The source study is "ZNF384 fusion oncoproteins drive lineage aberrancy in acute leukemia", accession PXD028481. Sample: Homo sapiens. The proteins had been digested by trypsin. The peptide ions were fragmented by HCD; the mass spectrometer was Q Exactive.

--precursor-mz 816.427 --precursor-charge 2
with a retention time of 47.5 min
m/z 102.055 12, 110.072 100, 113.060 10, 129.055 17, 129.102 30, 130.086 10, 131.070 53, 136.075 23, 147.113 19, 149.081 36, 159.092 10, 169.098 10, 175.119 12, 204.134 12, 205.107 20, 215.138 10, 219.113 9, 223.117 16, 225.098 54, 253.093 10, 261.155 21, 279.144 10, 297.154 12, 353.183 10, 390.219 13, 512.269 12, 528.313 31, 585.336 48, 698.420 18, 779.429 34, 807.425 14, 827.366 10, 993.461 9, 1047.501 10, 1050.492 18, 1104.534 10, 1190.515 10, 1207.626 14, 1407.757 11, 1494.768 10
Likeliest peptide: HSSLSSSTFLGPGLGGK
Estimated confidence: 99%
Alternative assignments: none
Modifications: none
Molecular formula: C71H114N20O24
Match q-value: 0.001
Protein match: Transcription factor E2-alpha (TCF3, P15923)
Location: 85-101
Termini: one end was not made by the enzyme
Order taken from the database: S3-L4, S5-F9, P12-L14
Interpreted peaks: [(110.072, "immonium H"), (129.102, "y1-H2O"), (130.086, "y1-NH3"), (147.113, "y1"), (204.134, "y2"), (225.098, "b2"), (261.155, "y3"), (528.313, "y6"), (585.336, "y7"), (698.420, "y8"), (807.425, "prec-H2O²⁺"), (1047.501, "b10"), (1104.534, "b11"), (1207.626, "y13"), (1407.757, "y15"), (1494.768, "y16")]